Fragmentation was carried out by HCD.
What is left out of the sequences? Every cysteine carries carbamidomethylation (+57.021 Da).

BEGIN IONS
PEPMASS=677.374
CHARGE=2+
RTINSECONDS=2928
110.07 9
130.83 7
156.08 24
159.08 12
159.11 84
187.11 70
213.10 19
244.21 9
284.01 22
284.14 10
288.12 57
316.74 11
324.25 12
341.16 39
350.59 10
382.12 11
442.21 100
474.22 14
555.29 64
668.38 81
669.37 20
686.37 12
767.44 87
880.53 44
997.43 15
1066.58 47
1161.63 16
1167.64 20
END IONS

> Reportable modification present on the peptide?
No, nothing to report.

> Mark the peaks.
442.21 → y5+
767.44 → y8+
159.11 → a2+
668.38 → y7+
187.11 → b2+
555.29 → y6+
288.12 → int. TGE
1066.58 → y11+
880.53 → y9+
341.16 → y4+
156.08 → y1+
1167.64 → y12+
213.10 → y2+
474.22 → b5+
686.37 → b7+
159.08 → int. TG
284.14 → y3+
110.07 → imm H

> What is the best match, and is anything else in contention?
SVTGEIVLITGAGH, confident

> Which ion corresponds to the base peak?
m/z 442.21 represents y5+, namely the last 5 residues (TGAGH), charge 1+.

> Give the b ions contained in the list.
b2, b5 and b7.

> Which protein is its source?
Estradiol 17-beta-dehydrogenase 11 (HSD17B11, Q8NBQ5), residues 33 to 46.